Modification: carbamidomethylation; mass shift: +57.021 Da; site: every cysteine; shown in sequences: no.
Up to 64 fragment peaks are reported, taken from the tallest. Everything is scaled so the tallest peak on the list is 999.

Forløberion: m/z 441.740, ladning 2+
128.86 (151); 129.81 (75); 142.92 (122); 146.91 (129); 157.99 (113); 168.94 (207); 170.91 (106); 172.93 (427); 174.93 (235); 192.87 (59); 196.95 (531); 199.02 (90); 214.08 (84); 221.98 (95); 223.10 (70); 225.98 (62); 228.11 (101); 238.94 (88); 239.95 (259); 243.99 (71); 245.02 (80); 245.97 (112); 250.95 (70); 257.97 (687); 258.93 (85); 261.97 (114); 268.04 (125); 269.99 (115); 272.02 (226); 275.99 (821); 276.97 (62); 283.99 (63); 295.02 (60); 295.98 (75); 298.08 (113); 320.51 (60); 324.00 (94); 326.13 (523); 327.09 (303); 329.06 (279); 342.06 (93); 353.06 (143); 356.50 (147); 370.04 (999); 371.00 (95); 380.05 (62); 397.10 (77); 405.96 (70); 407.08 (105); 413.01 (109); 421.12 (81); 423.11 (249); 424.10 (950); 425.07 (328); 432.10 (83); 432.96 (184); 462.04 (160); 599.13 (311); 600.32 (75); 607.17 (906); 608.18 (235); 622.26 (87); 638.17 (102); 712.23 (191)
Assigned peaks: b(6) (607.17), y(2) (275.99), y(2)-H2O (257.97), y(5) (599.13), b(6) iso1 (608.18), y(6) (712.23), y(4) (462.04), y(6)^2 (356.50), y(1) (146.91), a(2) (142.92), b(2) (170.91), b(4) (421.12), y(5) iso1 (600.32), b(3) (283.99)
Likeliest peptide: GIIHADEK
Probability correct: 0.98
Elemental formula: C38H63N11O13; Theoretical neutral mass: 881.4607 Da; Bonds covered: 5 of 7; Protein match: Glutamyl-Q tRNA(Asp) synthetase (gluQ, Q8X909); Protein positions: 158-165; Species: Escherichia coli; Order not shown by the fragments: G1-I2, A5-D6

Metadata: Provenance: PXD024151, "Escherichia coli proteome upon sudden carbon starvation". Source organism: Escherichia coli. Recorded for this sample: material: cells. The protein sample was treated with trypsin for digestion. Instrument = LTQ Orbitrap Elite; fragmentation = CID. Fragments were measured at unit resolution, so match them within 0.5 m/z.